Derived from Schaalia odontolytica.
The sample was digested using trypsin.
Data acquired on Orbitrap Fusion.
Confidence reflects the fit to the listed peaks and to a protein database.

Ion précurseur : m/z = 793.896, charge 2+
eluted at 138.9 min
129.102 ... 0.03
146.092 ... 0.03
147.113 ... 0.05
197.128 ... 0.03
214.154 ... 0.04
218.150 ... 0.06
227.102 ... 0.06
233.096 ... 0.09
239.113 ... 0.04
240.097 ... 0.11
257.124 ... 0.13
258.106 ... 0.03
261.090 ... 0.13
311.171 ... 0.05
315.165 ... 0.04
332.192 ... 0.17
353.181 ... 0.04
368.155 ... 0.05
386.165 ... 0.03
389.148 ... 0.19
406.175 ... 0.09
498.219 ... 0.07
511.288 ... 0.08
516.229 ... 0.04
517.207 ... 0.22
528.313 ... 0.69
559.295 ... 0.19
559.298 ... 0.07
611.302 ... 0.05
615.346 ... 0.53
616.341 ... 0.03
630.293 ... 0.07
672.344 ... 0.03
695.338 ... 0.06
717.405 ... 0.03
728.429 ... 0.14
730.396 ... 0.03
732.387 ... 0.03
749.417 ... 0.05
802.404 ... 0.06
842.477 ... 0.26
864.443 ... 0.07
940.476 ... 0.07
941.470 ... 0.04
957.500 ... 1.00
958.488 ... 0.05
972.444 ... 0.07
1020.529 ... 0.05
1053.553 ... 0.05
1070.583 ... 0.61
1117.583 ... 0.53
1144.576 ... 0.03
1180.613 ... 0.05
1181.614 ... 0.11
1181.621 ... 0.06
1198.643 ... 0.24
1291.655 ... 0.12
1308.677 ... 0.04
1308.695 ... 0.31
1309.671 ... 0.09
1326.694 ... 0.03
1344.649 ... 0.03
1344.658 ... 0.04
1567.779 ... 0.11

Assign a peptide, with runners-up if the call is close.
MEQQIDNLSPVNAK
Certainty: 99%

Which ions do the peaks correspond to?
147.11 = y1 +K; 218.15 = y2 +A; 332.19 = y3 +N; 528.31 = y5 +PV; 615.35 = y6 +S; 728.43 = y7 +L; 842.48 = y8 +N; 957.50 = y9 +D; 1070.58 = y10 +I; 1198.64 = y11 +Q; 1326.69 = y12 +Q; 261.09 = b2 +ME; 389.15 = b3 +Q; 517.21 = b4 +Q; 630.29 = b5 +I; 972.44 = b8 +DNL; 129.10 = y1-H2O; 315.17 = y3-NH3; 511.29 = y5-NH3; 940.48 = y9-NH3; 1053.55 = y10-NH3; 1181.61 = y11-NH3; 1308.70 = y12-H2O; 1309.67 = y12-NH3; 233.10 = a2; 197.13 = internal-PV; 240.10 = internal-EQ-H2O; 257.12 = internal-QQ; 258.11 = internal-EQ; 311.17 = internal-PVN; 368.16 = internal-EQQ-H2O; 386.17 = internal-EQQ

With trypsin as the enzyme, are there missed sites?
Zero missed sites.

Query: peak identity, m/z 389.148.
You are looking at b3 at m/z 389.148, which corresponds to the first 3 residues (MEQ), charge 1+.

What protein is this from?
Polyribonucleotide nucleotidyltransferase (pnp, A0A0V8RRH6), residues 391 to 404.